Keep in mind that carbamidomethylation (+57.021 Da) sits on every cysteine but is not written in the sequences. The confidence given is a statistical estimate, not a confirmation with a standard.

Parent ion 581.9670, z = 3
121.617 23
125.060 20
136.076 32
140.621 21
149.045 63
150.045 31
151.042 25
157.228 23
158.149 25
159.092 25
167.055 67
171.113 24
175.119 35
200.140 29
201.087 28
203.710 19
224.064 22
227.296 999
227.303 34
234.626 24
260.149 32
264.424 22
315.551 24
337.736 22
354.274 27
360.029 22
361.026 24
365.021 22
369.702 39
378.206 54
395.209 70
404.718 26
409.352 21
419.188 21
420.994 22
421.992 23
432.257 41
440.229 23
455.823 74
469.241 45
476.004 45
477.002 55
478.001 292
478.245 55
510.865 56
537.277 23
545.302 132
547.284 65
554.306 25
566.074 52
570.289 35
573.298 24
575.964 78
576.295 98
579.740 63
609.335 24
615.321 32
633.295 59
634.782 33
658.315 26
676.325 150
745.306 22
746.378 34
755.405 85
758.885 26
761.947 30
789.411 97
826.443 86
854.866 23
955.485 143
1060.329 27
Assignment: QVRELEAELEDERK [0.99]
Modifications: none
Elemental formula: C72H122N22O28
Calculated monoisotopic mass: 1742.8799 Da
Precursor error: -0.4 ppm
Backbone bonds with an ion: 7 of 13
Neutral mass: 1742.879 Da
Residues whose order the peaks leave open: Q1-V2, R3-E6, E12-K14
Identified fragments:
mz,ion
200.140,a2
378.206,b6++
395.209,y6++
404.718,b7-H2O++
432.257,y3
469.241,b8-H2O++
478.245,b8++
547.284,y4
575.964,parent-H2O+++
576.295,parent-NH3+++
609.335,b5-NH3
658.315,y5-H2O
676.325,y5
755.405,b6
758.885,y12++
789.411,y6
826.443,b7
955.485,b8

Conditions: This sample is of Homo sapiens origin. Carotid endarterectomy specimens from symptomatic and asymptomatic patients were dissected into the maximally diseased plaque zone and adjacent marginal zones. Extracellular vesicles were isolated from each region and profiled by label-free proteomics alongside a subset of intact tissues. The aim is to see how the plaque vesicle proteome differs by symptom status and tissue region. Tissue was pulverised and extracted in RIPA buffer. EVs were isolated by collagenase digestion, size exclusion chromatography and density gradient ultracentrifugation. Digestion used the PreOmics iST kit (Lys-C/trypsin). Label-free LC-MS/MS was run on an Orbitrap Exploris 480. The digest was prepared with trypsin. Spectra were recorded on Orbitrap Exploris 480 using HCD fragmentation.